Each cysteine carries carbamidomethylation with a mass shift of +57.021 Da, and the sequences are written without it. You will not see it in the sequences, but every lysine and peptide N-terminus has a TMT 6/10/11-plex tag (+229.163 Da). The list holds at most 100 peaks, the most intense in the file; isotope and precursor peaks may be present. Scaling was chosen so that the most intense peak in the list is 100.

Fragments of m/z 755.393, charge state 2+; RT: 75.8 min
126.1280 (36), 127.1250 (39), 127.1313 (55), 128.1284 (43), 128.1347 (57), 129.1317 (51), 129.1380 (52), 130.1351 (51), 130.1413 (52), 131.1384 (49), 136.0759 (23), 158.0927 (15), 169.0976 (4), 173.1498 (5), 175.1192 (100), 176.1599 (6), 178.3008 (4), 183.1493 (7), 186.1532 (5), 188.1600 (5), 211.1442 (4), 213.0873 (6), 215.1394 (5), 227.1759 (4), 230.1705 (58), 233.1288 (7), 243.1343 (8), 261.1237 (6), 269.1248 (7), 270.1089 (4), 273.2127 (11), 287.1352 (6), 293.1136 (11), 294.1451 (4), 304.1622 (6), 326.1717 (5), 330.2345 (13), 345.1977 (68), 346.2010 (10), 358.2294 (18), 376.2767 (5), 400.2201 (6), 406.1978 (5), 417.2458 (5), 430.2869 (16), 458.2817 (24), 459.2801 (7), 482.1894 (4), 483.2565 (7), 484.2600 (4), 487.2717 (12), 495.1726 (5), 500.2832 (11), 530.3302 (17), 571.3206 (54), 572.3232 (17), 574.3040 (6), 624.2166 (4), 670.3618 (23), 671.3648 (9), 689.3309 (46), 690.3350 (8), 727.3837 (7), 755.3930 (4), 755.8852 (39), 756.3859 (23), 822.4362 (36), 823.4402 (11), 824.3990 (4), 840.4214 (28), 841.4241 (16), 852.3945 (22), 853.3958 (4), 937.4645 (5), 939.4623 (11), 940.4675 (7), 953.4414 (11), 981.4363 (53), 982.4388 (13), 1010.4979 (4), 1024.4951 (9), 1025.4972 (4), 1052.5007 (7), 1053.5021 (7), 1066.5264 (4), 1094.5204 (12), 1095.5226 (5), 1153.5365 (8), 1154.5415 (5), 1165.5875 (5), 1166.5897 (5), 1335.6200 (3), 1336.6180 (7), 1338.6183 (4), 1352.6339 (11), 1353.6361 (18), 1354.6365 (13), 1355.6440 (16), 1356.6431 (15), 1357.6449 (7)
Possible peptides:
- DLPDGPDAPIDR (99%)
Mods: only the fixed ones
Calculated mass: 1508.7674 Da
Explained intensity: 60%
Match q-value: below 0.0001
Precursor neutral mass: 1508.771 Da
Residues the ladder does not order: P3-D4, P6-D7, P9-D11
Peak labels:
* 126.1280 = reporter ion
* 127.1250 = reporter ion
* 127.1313 = reporter ion
* 128.1284 = reporter ion
* 128.1347 = reporter ion
* 129.1317 = reporter ion
* 129.1380 = reporter ion
* 130.1351 = reporter ion
* 130.1413 = reporter ion
* 131.1384 = reporter ion
* 158.0927 = y1-NH3
* 175.1192 = y1
* 230.1705 = whole tag
* 270.1089 = internal-PDG
* 326.1717 = internal-LPD
* 345.1977 = b1
* 346.2010 = b1 iso1
* 430.2869 = a2
* 458.2817 = b2
* 482.1894 = internal-PDGPD
* 483.2565 = y4-NH3
* 484.2600 = y4-NH3 iso1
* 500.2832 = y4
* 571.3206 = y5
* 572.3232 = y5 iso1
* 670.3618 = b4
* 671.3648 = b4 iso1
* 727.3837 = b5
* 755.3930 = precursor(2+)
* 840.4214 = y8
* 841.4241 = y8 iso1
* 939.4623 = b7
* 940.4675 = b7 iso1
* 1010.4979 = b8
* 1052.5007 = y10
* 1053.5021 = y10 iso1
* 1165.5875 = y11
* 1166.5897 = y11 iso1

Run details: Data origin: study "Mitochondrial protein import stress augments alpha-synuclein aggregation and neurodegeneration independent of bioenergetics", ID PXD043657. The analysed material came from Mus musculus. Sample conditions: material: spinal cord, Triton X-100 insoluble fraction; extract: 0.5% Triton X-100 insoluble fraction. Cleaved with trypsin. The instrument in this experiment was Orbitrap Fusion Lumos.